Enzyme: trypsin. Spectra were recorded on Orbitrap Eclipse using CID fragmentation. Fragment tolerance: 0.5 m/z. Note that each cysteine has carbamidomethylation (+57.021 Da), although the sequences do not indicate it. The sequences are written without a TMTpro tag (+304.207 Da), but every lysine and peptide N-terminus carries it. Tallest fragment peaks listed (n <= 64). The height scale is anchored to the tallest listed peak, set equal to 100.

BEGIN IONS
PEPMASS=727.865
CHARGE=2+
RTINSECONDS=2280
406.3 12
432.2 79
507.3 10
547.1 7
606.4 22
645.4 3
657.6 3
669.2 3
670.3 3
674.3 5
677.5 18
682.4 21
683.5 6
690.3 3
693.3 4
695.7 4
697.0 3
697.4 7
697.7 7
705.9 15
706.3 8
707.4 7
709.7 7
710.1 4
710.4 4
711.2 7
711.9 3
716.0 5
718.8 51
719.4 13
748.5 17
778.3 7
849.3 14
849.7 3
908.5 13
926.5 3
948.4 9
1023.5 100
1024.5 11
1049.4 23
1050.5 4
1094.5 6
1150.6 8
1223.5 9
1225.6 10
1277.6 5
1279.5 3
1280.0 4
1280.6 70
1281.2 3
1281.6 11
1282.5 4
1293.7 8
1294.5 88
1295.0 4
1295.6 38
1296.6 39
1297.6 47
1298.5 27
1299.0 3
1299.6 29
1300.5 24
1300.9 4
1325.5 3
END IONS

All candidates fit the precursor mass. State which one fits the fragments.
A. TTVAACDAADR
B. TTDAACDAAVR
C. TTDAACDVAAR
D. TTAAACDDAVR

Candidate A, TTVAACDAADR. For the b and y ions, the match counts are 16 for A, 6 for B, 6 for C and 5 for D.

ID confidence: 99%
Interpreted peaks: 1023.5 -> b7; 432.2 -> y4; 1280.6 -> b10; 718.8 -> parent-H2O^2+; 1049.4 -> y10; 606.4 -> b3; 677.5 -> b4; 748.5 -> b5; 849.3 -> y8; 908.5 -> b6; 406.3 -> b1; 1024.5 -> b7 isotope; 507.3 -> b2; 948.4 -> y9; 778.3 -> y7; 1094.5 -> b8; 1050.5 -> y10 isotope; 690.3 -> y6-NH3